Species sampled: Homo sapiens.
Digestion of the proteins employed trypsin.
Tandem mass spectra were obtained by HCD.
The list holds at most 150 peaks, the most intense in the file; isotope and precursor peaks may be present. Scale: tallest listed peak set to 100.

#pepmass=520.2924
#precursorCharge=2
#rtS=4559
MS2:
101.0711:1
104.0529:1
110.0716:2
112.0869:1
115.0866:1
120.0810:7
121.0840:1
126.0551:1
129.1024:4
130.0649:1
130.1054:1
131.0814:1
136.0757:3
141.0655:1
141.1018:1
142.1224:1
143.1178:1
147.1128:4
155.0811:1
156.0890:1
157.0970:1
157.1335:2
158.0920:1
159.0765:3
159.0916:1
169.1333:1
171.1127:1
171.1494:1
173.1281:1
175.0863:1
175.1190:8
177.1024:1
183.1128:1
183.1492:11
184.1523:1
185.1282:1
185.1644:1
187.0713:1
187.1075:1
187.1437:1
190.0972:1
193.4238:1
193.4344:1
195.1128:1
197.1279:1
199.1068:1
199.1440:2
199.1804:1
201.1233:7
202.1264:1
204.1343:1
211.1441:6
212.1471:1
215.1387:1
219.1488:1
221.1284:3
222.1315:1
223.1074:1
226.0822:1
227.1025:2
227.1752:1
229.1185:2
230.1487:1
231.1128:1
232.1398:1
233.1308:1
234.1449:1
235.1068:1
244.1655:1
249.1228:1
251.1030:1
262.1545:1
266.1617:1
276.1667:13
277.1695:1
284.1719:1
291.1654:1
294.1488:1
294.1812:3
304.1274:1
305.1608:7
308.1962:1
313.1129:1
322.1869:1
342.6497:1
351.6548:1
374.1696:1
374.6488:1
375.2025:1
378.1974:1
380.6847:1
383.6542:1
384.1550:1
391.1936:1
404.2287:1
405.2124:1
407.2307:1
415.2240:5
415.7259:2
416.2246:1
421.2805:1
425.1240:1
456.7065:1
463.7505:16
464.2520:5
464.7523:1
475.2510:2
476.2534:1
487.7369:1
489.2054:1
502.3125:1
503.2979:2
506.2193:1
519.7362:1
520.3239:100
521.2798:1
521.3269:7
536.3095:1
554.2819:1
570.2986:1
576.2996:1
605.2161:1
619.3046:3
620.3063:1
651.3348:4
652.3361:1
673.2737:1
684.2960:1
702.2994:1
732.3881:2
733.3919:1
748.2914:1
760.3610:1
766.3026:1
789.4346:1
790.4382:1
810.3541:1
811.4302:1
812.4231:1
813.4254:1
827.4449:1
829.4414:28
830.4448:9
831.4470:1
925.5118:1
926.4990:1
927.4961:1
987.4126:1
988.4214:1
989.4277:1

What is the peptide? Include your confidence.
LPPLLDDTR
Confidence: 0.99

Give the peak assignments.
829.4414 -> y7, 463.7505 -> y8++, 276.1667 -> y2, 183.1492 -> a2, 830.4448 -> y7 iso1, 175.1190 -> y1, 201.1233 -> internal LD-CO, 211.1441 -> b2, 464.2520 -> y8++ iso1, 415.2240 -> y7++, 651.3348 -> internal PPLLDD, 619.3046 -> y5, 732.3881 -> y6, 229.1185 -> internal LD, 415.7259 -> y7++ iso1, 926.4990 -> y8, 391.1936 -> y3, 199.1804 -> internal LL-CO, 158.0920 -> y1-NH3, 308.1962 -> b3, 506.2193 -> y4, 831.4470 -> y7 iso2, 374.1696 -> y3-NH3, 652.3361 -> internal PPLLDD iso1, 554.2819 -> internal PLLDD, 202.1264 -> internal LD-CO iso1, 184.1523 -> a2 iso1, 277.1695 -> y2 iso1, 112.0869 -> imm(R-NH3), 227.1752 -> internal LL, 464.7523 -> y8++ iso2, 620.3063 -> y5 iso1, 195.1128 -> internal PP, 927.4961 -> y8 iso1, 733.3919 -> y6 iso1, 421.2805 -> b4, 416.2246 -> y7++ iso2, 212.1471 -> b2 iso1, 811.4302 -> y7-H2O, 536.3095 -> internal PPLLD

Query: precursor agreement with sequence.
theoretical_mz=520.2928; error=-0.7 ppm.

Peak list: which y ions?
y1, y2, y3, y4, y5, y6, y7 and y8.

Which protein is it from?
Maestro heat-like repeat-containing protein family member 6 (MROH6, A6NGR9), residues 486 to 494.

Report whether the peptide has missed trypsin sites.
No missed sites.